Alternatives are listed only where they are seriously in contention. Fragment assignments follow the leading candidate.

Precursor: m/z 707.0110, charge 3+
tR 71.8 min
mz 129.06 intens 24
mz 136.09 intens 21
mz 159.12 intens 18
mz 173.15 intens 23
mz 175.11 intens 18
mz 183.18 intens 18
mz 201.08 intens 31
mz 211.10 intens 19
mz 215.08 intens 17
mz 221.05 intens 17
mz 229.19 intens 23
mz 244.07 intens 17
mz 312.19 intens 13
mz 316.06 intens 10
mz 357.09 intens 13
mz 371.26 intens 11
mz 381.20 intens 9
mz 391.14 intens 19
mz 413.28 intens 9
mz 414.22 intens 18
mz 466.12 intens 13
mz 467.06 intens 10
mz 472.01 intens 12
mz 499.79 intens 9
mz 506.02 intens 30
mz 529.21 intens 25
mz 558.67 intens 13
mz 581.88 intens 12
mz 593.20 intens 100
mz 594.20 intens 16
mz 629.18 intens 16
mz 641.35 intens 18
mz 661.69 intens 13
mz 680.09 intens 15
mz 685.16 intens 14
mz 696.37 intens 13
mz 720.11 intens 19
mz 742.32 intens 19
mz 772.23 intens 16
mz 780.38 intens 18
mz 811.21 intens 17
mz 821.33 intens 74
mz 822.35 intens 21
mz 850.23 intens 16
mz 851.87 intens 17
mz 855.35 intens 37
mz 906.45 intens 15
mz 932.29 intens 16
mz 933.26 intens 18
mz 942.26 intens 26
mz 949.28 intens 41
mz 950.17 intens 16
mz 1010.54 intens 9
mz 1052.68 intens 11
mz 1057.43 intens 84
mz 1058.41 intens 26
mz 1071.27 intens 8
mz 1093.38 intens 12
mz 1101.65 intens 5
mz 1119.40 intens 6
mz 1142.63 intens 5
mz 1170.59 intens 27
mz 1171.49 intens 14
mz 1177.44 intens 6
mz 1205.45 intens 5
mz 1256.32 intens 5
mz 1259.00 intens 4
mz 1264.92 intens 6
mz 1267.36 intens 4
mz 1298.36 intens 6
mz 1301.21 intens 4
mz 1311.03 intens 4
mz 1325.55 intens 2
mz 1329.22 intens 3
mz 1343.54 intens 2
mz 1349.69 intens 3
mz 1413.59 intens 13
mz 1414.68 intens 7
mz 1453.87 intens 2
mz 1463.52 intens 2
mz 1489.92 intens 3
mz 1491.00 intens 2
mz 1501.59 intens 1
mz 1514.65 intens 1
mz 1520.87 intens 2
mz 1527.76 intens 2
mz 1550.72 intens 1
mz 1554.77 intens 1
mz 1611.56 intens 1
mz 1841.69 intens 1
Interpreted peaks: y1 at 175.11, a2 at 201.08, b2-H2O at 211.10, b2 at 229.19, y3 at 391.14, b9^2 at 529.21, y5 at 593.20, y5 iso1 at 594.20, b5 at 629.18, b6 at 742.32, y7 at 821.33, y7 iso1 at 822.35, b7 at 855.35, y8-NH3 at 932.29, y8 at 949.28, y8 iso1 at 950.17, y17^2 at 1010.54, b9 at 1057.43, b9 iso1 at 1058.41, b10 at 1170.59, b10 iso1 at 1171.49, y10 at 1177.44, b12 at 1413.59, b12 iso1 at 1414.68
Top hit: VEERDLLSDLQDISDSER
P(correct): 0.99
Modified residues: none
Calculated monoisotopic mass: 2118.0077 Da
Precursor mass error: +1.7 ppm
Matched intensity: 50%
Protein match: Cyclin-dependent kinase 11B (Cdk11b, P24788)
Taxon: Mus musculus
Precursor neutral mass: 2118.011 Da
Order not fixed by the main ion series: E3-D5, S14-D15, S16-E17

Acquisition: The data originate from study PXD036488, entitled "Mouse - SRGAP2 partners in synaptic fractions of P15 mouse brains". Biological source: Mus musculus. Experimental condition: strain: Swiss; material: brain synaptic membrane fraction; time: postnatal day 15; extract: co-immunoprecipitation, on-bead tryptic digest. Protease: trypsin. Note that the data were acquired on Orbitrap Fusion with HCD fragmentation. Fragment masses are of low resolution, good to about 0.5 m/z.